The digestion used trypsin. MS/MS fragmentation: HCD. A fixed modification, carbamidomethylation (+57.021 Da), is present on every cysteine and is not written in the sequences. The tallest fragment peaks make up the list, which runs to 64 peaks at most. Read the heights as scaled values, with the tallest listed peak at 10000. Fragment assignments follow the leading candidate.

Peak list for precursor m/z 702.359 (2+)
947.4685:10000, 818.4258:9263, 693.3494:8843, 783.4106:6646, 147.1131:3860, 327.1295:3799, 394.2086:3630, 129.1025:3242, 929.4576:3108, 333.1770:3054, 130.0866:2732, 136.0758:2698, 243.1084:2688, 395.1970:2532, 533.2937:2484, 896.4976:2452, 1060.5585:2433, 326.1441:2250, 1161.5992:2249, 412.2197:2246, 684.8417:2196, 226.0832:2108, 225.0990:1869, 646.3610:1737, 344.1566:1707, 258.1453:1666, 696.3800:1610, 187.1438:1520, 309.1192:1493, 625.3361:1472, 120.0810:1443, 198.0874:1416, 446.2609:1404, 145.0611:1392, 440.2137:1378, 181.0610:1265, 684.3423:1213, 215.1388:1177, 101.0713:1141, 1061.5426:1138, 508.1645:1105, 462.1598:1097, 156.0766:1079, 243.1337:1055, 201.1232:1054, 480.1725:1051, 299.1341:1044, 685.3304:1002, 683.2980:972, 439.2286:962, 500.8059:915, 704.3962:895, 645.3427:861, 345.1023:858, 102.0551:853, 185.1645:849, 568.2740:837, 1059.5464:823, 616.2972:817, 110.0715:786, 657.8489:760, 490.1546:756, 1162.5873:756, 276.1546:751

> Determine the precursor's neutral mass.
Subtract 1.00728 from the m/z and multiply the result by 2: 1402.703 Da.

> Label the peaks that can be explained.
101.0713	a1
102.0551	imm. E
129.1025	y1-18
130.0866	y1-17
147.1131	y1
187.1438	int TI-28
201.1232	int LS
215.1388	int TI
225.0990	b2-18
226.0832	b2-17
243.1084	b2
243.1337	int IE
258.1453	y2-18
276.1546	y2
326.1441	b3-18
327.1295	b3-17
333.1770	y3
344.1566	b3
439.2286	b4-18
440.2137	b4-17
446.2609	y4
533.2937	y5
568.2740	b5-18
683.2980	b6-18
693.3494	precursor-18(2+)
818.4258	y8
929.4576	y9-18
947.4685	y9
1060.5585	y10
1161.5992	y11

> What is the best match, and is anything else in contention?
QNTIEN(+0.98)GLSLGEK - 99%